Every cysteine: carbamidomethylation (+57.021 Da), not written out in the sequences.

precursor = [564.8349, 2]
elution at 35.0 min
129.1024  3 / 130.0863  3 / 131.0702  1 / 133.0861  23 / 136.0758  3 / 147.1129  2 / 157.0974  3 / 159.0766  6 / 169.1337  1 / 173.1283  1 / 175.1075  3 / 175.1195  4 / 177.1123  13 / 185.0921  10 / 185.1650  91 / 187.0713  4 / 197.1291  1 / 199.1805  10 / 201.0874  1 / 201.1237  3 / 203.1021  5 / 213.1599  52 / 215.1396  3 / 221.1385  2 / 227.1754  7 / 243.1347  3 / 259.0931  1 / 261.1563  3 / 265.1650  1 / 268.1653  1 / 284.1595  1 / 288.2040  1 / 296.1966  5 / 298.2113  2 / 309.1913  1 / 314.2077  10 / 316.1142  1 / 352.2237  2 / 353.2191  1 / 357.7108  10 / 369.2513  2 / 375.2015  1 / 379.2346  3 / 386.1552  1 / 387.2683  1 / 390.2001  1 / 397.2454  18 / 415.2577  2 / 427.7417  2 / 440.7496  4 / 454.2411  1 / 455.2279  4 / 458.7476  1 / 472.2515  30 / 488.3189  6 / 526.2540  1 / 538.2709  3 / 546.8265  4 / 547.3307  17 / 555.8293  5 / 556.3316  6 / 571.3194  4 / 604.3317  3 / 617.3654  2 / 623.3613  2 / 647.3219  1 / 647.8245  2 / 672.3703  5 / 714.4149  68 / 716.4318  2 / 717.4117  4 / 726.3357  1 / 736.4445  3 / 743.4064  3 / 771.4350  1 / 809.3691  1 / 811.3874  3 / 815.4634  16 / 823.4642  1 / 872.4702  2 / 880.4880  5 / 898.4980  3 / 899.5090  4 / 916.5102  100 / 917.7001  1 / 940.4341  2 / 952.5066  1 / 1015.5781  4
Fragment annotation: y(1) +R 175.1195; y(2) +L 288.2040; y(3) +V 387.2683; y(4) +T 488.3189; y(5) +Q(+0.98) 617.3654; y(6) +P 714.4149; y(6)^2+ 357.7108; y(7) +T 815.4634; y(8) +T 916.5102; y(9) +V 1015.5781; b(2) +IV 213.1599; b(3) +T 314.2077; b(4) +T 415.2577; y(8)-H2O 898.4980; b(3)-H2O 296.1966; b(4)-H2O 397.2454; b(8)-H2O 823.4642; a(2) 185.1650; parent-H2O^2+ 555.8293; int VT-CO 173.1283; int TT-CO 175.1075; int TT-H2O 185.0921; int VT 201.1237; int TT 203.1021; parent-H2O^2+ 13C 556.3316
Top candidate: IVTTPQ(+0.98)TVLR
Confidence in the match: secure, 99%
Also possible: none
Calculated mass: 1127.6550 Da
Matched intensity: 65%
Cleavages seen: 9 of 9
Protein: Large ribosomal subunit protein bL21m (MRPL21, Q7Z2W9)
Taxon: Homo sapiens
Precursor neutral mass: 1127.655 Da
Residues whose order the peaks leave open: none

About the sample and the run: The sample analysed here came from Homo sapiens. Protein cleavage by trypsin. The peptide ions were fragmented by HCD.